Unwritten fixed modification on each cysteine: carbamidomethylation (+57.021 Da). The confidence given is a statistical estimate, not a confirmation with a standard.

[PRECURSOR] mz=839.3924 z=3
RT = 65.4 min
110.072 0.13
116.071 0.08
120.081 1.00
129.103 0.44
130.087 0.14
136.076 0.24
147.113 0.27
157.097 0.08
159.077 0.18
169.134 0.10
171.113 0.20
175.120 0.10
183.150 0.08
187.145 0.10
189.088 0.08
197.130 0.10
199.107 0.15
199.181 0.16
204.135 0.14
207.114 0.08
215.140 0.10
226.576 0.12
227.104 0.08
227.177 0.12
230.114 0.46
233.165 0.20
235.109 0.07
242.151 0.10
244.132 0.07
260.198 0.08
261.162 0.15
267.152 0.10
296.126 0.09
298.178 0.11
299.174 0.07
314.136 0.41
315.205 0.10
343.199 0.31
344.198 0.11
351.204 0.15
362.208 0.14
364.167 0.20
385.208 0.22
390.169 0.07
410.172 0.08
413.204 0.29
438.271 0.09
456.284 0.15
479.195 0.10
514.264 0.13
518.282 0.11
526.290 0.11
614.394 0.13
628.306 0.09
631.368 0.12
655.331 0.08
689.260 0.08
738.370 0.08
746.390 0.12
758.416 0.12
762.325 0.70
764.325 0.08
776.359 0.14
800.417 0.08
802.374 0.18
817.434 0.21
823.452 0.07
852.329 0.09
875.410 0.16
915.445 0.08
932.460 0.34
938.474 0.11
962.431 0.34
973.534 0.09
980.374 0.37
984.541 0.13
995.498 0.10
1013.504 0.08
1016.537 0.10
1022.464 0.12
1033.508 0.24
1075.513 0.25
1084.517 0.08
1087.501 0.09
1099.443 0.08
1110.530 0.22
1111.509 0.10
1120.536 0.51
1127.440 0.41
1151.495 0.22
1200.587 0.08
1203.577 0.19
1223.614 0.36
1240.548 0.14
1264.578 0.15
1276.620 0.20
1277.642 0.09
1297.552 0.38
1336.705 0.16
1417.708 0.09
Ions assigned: y1 (147.113); y2 (260.198); y4 (518.282); y5 (631.368); y6 (746.390); y7 (817.434); y8 (932.460); y9 (1033.508); y10 (1120.536); y12 (1276.620); b6 (689.260); b7 (852.329); b8 (980.374); b9 (1127.440); b10 (1240.548); b11 (1297.552); y1-H2O (129.103); y1-NH3 (130.087); y7-NH3 (800.417); y8-NH3 (915.445); y19-NH3^2 (1075.513); GVS internal (244.132); imm H (110.072); imm F (120.081); imm Y (136.076)
Interpretation: DSFDSHYQFLGVSTDADLEEIK
Conf.: 99%
Modified residues: none
Formula: C111H162N26O41
Backbone bonds with an ion: 15 of 21
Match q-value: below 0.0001
Precursor neutral mass: 2515.155 Da
Order not fixed by the main ion series: D1-H6

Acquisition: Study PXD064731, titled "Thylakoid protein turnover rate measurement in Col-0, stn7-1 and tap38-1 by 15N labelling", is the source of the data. Sampled organism(s): Arabidopsis thaliana. Digestion enzyme: trypsin. Acquisition: HCD on Orbitrap Exploris 240.